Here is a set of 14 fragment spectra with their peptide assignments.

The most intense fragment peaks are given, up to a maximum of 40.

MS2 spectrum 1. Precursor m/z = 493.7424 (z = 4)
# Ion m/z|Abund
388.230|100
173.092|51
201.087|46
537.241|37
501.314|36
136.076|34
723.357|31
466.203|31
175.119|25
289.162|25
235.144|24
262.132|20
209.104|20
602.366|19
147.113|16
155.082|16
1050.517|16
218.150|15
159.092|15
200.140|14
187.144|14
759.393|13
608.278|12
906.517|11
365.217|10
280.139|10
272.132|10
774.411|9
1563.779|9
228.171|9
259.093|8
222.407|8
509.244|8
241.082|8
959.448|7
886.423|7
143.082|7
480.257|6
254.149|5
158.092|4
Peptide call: HAAEGAAAEEEWNKLFAK 0.99
Mass error: -4.1 ppm
Identified fragments: 147.113: y1+ | 159.092: imm(W) | 200.140: y2-H2O+ | 209.104: b2+ | 218.150: y2+ | 262.132: b3-H2O+ | 280.139: b3+ | 365.217: y3+ | 466.203: b5+ | 509.244: a6+ | 537.241: b6+ | 608.278: b7+ | 906.517: y7+ | 1563.779: y14+

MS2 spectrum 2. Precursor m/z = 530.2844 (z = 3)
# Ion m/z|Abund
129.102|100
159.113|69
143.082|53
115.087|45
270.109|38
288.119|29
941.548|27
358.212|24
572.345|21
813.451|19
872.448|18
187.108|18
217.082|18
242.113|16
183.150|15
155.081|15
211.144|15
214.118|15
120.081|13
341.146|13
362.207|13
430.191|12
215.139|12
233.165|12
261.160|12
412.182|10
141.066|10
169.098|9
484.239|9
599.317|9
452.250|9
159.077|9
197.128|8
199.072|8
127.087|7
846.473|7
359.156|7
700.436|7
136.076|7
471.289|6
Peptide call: IFTPLLHYLDDNK 0.90
Mass error: +1.1 ppm
Identified fragments: 120.081: imm(F) | 129.102: y1-H2O+ | 136.076: imm(Y) | 233.165: a2+ | 261.160: b2+ | 359.156: y3-NH3+ | 362.207: b3+ | 572.345: b5+

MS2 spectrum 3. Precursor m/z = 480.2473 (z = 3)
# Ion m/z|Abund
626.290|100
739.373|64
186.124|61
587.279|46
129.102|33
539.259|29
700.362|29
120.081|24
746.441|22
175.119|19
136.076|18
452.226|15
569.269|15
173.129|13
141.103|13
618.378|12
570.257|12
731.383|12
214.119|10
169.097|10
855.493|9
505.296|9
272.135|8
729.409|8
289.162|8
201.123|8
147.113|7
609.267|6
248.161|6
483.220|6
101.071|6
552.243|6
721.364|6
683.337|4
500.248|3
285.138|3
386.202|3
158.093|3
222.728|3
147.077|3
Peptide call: KGEANSIISSYNR 0.99
Mass error: -0.8 ppm
Identified fragments: 136.076: imm(Y) | 158.093: y1-NH3+ | 169.097: b2-NH3+ | 173.129: int(SI-CO) | 175.119: y1+ | 186.124: b2+ | 201.123: int(SI) | 272.135: y2-NH3+ | 285.138: b6-H2O++ | 289.162: y2+ | 386.202: b4+ | 452.226: y3+ | 483.220: b5-NH3+ | 500.248: b5+ | 539.259: y4+ | 569.269: b6-H2O+ | 570.257: b6-NH3+ | 587.279: b6+ | 609.267: y5-NH3+ | 626.290: y5+ | 683.337: b7-NH3+ | 700.362: b7+ | 721.364: y6-H2O+ | 739.373: y6+

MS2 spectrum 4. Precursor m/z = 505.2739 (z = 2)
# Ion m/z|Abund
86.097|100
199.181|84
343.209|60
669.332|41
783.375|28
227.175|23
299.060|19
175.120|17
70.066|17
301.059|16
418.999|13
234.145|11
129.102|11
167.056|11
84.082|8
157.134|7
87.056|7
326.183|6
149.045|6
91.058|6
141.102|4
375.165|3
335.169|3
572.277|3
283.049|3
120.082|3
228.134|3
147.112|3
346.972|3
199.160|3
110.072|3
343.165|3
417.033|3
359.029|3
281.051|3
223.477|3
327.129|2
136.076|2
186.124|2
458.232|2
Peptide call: LINPNDPAR 0.99
Mass error: -2.0 ppm
Identified fragments: 70.066: imm(P) | 86.097: imm(L/I) | 87.056: imm(N) | 175.120: y1+ | 199.181: a2+ | 227.175: b2+ | 228.134: int(IN) | 326.183: y3-NH3+ | 327.129: int(PND) | 335.169: y6++ | 343.209: y3+ | 458.232: y4+ | 572.277: y5+ | 669.332: y6+ | 783.375: y7+

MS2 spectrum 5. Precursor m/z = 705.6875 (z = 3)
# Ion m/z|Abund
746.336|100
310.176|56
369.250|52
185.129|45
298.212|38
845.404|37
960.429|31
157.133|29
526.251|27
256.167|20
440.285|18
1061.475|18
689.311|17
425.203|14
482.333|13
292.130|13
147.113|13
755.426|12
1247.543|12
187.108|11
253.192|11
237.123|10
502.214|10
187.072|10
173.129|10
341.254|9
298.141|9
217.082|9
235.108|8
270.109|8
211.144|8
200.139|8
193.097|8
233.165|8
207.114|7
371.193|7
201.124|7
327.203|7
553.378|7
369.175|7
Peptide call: LAIALADSLDATDVGYTDYK 0.99
Mass error: -0.6 ppm
Identified fragments: 147.113: y1+ | 157.133: a2+ | 173.129: int(SL-CO) | 185.129: b2+ | 187.072: int(AD) | 201.124: int(SL) | 217.082: int(TD) | 256.167: int(AIA) | 298.212: b3+ | 310.176: y2+ | 341.254: a4+ | 369.250: b4+ | 371.193: int(ALAD) | 425.203: y3+ | 482.333: b5+ | 526.251: y4+ | 689.311: y5+ | 746.336: y6+ | 755.426: b8+ | 845.404: y7+ | 960.429: y8+ | 1061.475: y9+ | 1247.543: y11+

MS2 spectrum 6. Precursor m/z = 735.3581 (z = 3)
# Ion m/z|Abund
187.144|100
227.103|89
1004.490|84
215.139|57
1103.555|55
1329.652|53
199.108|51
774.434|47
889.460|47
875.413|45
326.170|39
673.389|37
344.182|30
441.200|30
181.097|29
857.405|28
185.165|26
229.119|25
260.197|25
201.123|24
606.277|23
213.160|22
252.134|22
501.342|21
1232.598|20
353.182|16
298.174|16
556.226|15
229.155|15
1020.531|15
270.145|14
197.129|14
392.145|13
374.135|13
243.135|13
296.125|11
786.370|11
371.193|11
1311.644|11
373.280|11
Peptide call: TLEFDPTAPEVDDTGDQLLK 0.99
Mass error: -0.3 ppm
Identified fragments: 181.097: int(PT-H2O) | 187.144: y3++ | 197.129: b2-H2O+ | 199.108: int(PT) | 201.123: int(EV-CO) | 215.139: b2+ | 227.103: int(PE) | 229.119: int(EV) | 243.135: int(LE) | 252.134: int(PTA-H2O) | 260.197: y2+ | 270.145: int(PTA) | 326.170: b3-H2O+ | 344.182: b3+ | 373.280: y3+ | 374.135: int(EFD-H2O) | 392.145: int(EFD) | 441.200: int(PEVD) | 501.342: y4+ | 556.226: int(PEVDD) | 606.277: b5+ | 673.389: y6+ | 774.434: y7+ | 786.370: b7-H2O+ | 857.405: y16++ | 875.413: b8+ | 889.460: y8+ | 1004.490: y9+ | 1103.555: y10+ | 1232.598: y11+ | 1311.644: y12-H2O+ | 1329.652: y12+

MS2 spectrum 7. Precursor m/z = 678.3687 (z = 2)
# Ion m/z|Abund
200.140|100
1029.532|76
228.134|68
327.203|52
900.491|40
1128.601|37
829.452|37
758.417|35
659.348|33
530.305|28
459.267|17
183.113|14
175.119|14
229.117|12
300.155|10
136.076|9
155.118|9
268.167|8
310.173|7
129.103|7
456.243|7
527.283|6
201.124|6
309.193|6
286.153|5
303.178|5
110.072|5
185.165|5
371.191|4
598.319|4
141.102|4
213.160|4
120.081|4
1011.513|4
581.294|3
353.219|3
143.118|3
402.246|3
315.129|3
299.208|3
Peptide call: NLVEAAVEAGVQR 0.99
Mass error: +1.7 ppm
Identified fragments: 175.119: y1+ | 185.165: int(LV-CO) | 200.140: a2+ | 201.124: int(VE-CO) | 213.160: int(LV) | 228.134: b2+ | 229.117: int(VE) | 286.153: y2-NH3+ | 299.208: a3+ | 300.155: int(VEA) | 303.178: y2+ | 309.193: b3-H2O+ | 310.173: b3-NH3+ | 327.203: b3+ | 371.191: int(VEAA) | 402.246: y3+ | 456.243: b4+ | 459.267: y4+ | 527.283: b5+ | 530.305: y5+ | 581.294: b6-NH3+ | 598.319: b6+ | 659.348: y6+ | 758.417: y7+ | 829.452: y8+ | 900.491: y9+ | 1029.532: y10+ | 1128.601: y11+

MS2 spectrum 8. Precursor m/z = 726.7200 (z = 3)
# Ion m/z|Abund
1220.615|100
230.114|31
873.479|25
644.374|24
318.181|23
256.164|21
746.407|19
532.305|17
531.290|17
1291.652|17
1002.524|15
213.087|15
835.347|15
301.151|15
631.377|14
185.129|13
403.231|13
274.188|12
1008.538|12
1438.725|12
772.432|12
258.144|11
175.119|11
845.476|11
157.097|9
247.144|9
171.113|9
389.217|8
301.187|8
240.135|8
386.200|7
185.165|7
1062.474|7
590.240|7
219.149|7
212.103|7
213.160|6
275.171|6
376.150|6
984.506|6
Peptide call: GVTQALAVFAPDYVDVKEQK 0.99
Mass error: +0.6 ppm
Identified fragments: 157.097: b2+ | 171.113: int(AV) | 185.129: int(AL) | 212.103: int(TQ-H2O) | 213.087: int(PD) | 219.149: int(VF-CO) | 230.114: int(TQ) | 240.135: b3-H2O+ | 247.144: int(VF) | 256.164: int(ALA) | 258.144: b3+ | 275.171: y2+ | 301.151: int(TQA) | 318.181: int(AVF) | 376.150: int(PDY) | 386.200: b4+ | 389.217: int(AVFA) | 532.305: y4+ | 631.377: y5+ | 746.407: y6+ | 845.476: y7+ | 1002.524: y18-H2O++ | 1008.538: y8+ | 1220.615: y10+ | 1291.652: y11+ | 1438.725: y12+

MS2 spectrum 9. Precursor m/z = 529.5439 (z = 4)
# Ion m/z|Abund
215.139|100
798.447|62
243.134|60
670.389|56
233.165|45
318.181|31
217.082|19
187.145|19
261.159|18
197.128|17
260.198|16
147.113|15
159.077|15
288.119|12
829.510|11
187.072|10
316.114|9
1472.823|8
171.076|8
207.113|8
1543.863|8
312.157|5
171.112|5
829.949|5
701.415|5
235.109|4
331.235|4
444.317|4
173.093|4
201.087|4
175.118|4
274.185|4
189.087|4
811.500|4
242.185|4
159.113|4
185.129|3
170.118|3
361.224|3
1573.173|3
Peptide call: LEITDASAEDLKKQELALK 0.99
Mass error: -0.3 ppm
Identified fragments: 147.113: y1+ | 215.139: a2+ | 242.185: y2-H2O+ | 243.134: b2+ | 260.198: y2+ | 288.119: int(TDA) | 316.114: int(AED) | 331.235: y3+ | 444.317: y4+ | 701.415: y6+ | 811.500: y7-H2O+ | 829.510: y7+ | 829.949: y15++ | 1472.823: y13+ | 1543.863: y14+

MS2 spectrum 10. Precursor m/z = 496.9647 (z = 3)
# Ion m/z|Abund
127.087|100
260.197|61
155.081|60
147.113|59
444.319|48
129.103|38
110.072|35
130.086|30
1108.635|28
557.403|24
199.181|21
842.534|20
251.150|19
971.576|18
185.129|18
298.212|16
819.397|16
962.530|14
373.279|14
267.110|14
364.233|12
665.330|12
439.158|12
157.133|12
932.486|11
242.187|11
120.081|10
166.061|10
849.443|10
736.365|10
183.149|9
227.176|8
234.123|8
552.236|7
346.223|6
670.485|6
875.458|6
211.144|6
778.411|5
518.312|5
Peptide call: GPLIHEGDLLAILK 0.99
Mass error: +0.7 ppm
Identified fragments: 110.072: imm(H) | 127.087: a2+ | 129.103: y1-H2O+ | 130.086: y1-NH3+ | 147.113: y1+ | 155.081: b2+ | 157.133: int(LA-CO) | 183.149: int(PL-CO) | 185.129: int(LA) | 199.181: int(LI-CO) | 211.144: int(PL) | 227.176: int(LI) | 242.187: y2-H2O+ | 251.150: int(IH) | 260.197: y2+ | 267.110: int(HE) | 298.212: int(LLA) | 364.233: int(LIH) | 373.279: y3+ | 439.158: int(HEGD) | 444.319: y4+ | 518.312: b5+ | 557.403: y5+ | 670.485: y6+ | 819.397: b8+ | 842.534: y8+ | 932.486: b9+ | 971.576: y9+ | 1108.635: y10+

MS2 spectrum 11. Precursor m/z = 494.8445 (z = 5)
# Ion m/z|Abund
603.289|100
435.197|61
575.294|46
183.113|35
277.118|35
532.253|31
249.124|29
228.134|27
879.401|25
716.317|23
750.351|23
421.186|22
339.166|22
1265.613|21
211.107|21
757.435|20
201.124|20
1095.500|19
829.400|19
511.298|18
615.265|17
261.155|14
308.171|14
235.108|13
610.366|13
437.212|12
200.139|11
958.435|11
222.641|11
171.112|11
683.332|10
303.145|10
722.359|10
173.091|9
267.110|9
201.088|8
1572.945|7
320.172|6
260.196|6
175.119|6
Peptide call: YRDPAFEVQVGLHELTGHGC[Carbamidomethyl]GK 0.99
Mass error: +0.1 ppm
Identified fragments: 171.112: int(GL) | 200.139: int(VQ-CO) | 228.134: int(VQ) | 249.124: int(FE-CO) | 267.110: int(HE) | 277.118: int(FE) | 303.145: b2-NH3+ | 308.171: int(GLH) | 320.172: b2+ | 421.186: y4+ | 435.197: b3+ | 437.212: int(GLHE) | 532.253: b4+ | 575.294: a5+ | 603.289: b5+ | 615.265: y6+ | 716.317: y7+ | 722.359: a6+ | 750.351: b6+ | 829.400: y8+ | 879.401: b7+ | 958.435: y9+ | 1095.500: y10+ | 1265.613: y12+

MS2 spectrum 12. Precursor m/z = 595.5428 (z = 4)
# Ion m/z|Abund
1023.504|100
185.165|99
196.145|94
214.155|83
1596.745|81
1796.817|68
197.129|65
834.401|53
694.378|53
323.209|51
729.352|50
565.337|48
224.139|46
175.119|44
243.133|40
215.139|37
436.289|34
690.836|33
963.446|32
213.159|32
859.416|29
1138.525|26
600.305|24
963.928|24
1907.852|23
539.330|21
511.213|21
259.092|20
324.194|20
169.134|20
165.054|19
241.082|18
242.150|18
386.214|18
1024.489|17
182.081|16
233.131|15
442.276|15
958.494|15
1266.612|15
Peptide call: QIVIEEASENKDWETFRER 0.99
Mass error: -3.4 ppm
Identified fragments: 175.119: y1+ | 185.165: int(IV-CO) | 213.159: int(IV) | 214.155: a2+ | 215.139: int(IE-CO) | 224.139: b2-H2O+ | 241.082: int(EE-H2O) | 242.150: b2+ | 243.133: int(IE) | 259.092: int(EE) | 323.209: b3-H2O+ | 324.194: b3-NH3+ | 436.289: b4-H2O+ | 565.337: b5-H2O+ | 690.836: y10++ | 694.378: b6-H2O+ | 834.401: y13++ | 963.446: y15++ | 1023.504: y7+ | 1138.525: y8+ | 1266.612: y9+ | 1596.745: y12+ | 1796.817: y14+ | 1907.852: y15-H2O+

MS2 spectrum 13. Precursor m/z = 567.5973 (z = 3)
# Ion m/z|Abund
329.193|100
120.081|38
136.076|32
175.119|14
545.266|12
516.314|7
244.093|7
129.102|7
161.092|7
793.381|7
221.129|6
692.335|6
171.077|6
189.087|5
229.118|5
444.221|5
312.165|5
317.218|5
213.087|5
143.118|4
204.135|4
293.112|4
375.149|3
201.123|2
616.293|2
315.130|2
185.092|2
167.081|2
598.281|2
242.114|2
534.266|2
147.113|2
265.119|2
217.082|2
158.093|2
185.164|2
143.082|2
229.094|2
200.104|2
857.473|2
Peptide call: TSADQLYETFTDPGR 0.99
Mass error: +0.7 ppm
Identified fragments: 120.081: imm(F) | 136.076: imm(Y) | 158.093: y1-NH3+ | 161.092: a2+ | 171.077: b2-H2O+ | 175.119: y1+ | 185.092: int(DP-CO) | 189.087: b2+ | 213.087: int(DP) | 217.082: int(TD) | 242.114: b3-H2O+ | 244.093: int(DQ) | 265.119: int(YE-CO) | 293.112: int(YE) | 312.165: y3-NH3+ | 315.130: int(ADQ) | 329.193: y3+ | 375.149: b4+ | 444.221: y4+ | 545.266: y5+ | 598.281: b6-H2O+ | 616.293: b6+ | 692.335: y6+ | 793.381: y7+

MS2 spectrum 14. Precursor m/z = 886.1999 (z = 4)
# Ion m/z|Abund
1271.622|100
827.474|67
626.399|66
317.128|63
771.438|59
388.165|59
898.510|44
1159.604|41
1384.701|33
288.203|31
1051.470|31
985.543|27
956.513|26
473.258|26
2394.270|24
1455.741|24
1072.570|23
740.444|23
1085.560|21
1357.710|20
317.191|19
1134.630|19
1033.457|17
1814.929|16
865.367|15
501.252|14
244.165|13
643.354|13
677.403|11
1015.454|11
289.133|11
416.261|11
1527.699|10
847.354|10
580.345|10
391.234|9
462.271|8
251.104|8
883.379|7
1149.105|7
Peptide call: YSAGASSTASPAPPPVASKPVFNPTSSSASNPLVAAR 0.90
Mass error: -4.1 ppm
Identified fragments: 251.104: b2+ | 317.191: y3+ | 391.234: int(PPPV) | 416.261: y4+ | 462.271: int(PPPVA) | 580.345: int(PPVASK) | 626.399: y6+ | 740.444: y7+ | 827.474: y8+ | 865.367: b10-H2O+ | 883.379: b10+ | 898.510: y9+ | 985.543: y10+ | 1033.457: b12-H2O+ | 1051.470: b12+ | 1072.570: y11+ | 1149.105: y23++ | 1159.604: y12+ | 1357.710: y14+ | 1814.929: y18+ | 2394.270: y24+

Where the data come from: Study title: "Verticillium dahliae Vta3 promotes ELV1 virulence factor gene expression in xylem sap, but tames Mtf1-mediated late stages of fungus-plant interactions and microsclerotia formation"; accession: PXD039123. Organism of origin: Verticillium dahliae JR2. Mycelium grown 5 days in potato dextrose medium; protein extraction, GFP-Trap agarose pull-down, chloroform-methanol extraction, trypsin digest with RapiGest, StageTip cleanup; nanoLC-MS/MS on Q Exactive HF (HCD), MaxQuant/Perseus label-free analysis. Proteins were proteolysed with trypsin. Instrument of acquisition: Q Exactive HF. The peak lists were processed by MaxQuant, which moves fragments of known charge to their 1+ m/z.